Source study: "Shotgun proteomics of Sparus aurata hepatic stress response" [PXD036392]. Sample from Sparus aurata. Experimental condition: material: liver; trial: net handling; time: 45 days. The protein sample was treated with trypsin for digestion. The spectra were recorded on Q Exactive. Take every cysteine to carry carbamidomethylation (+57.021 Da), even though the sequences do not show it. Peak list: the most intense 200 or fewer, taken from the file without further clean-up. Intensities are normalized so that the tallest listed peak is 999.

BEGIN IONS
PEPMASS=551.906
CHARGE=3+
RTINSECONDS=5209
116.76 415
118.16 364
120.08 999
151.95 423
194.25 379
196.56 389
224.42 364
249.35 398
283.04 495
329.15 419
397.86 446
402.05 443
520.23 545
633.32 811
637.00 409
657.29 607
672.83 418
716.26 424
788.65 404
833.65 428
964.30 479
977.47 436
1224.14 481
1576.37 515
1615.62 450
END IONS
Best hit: QAMEWFGFHGGACR - about even, 60%
Peak labels: 520.23 y5, 657.29 y6, 329.15 y6^2, 120.08 immonium F